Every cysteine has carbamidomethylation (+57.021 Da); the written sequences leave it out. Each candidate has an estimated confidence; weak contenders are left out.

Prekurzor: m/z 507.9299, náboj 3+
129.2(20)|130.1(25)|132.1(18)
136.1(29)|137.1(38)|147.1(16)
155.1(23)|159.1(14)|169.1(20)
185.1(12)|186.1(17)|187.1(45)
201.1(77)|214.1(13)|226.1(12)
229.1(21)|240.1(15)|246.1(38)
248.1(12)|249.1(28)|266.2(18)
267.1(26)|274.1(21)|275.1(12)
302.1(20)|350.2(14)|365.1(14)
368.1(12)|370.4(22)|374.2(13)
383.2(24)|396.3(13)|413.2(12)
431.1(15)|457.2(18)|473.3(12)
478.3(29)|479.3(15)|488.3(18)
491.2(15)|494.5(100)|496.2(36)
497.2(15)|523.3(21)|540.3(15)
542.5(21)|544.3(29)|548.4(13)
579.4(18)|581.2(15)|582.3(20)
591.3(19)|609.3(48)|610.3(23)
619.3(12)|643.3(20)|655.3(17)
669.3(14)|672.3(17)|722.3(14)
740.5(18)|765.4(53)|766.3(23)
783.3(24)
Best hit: EHTQLLQQSSSQK[Label:13C(6)15N(2)] (very strong)
Elemental formula: C56[13C]6H104N18[15N]2O24; Calculated monoisotopic mass: 1520.7674 Da; Bonds covered: 9 of 12; Protein match: E3 ubiquitin-protein ligase LRSAM1 (LRSAM1, Q6UWE0); Position in protein: 280-292; Organism: Homo sapiens; Residues the ladder does not order: E1-H2, S10-Q12
Peak labels:
| m/z | ion |
|---|---|
| 137.1 | y1-H2O |
| 155.1 | y1 |
| 249.1 | b2-H2O or b4 2+ |
| 266.2 | y2-NH3 |
| 267.1 | b2 |
| 350.2 | b3-H2O |
| 368.1 | b3 |
| 457.2 | y4 |
| 496.2 | b4 |
| 497.2 | b4 isotope |
| 544.3 | y5 |
| 591.3 | b5-H2O |
| 609.3 | b5 |
| 610.3 | b5 isotope |
| 672.3 | y6 |
| 722.3 | b6 |

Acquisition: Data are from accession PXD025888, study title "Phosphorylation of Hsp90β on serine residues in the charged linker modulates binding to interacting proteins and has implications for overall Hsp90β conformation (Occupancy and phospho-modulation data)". This sample is of Homo sapiens origin. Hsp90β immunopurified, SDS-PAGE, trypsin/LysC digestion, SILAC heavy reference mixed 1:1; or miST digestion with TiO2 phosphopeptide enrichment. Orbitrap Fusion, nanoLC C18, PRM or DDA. These spectra were measured on Orbitrap Fusion. Expect fragment mass errors of up to 0.5 m/z.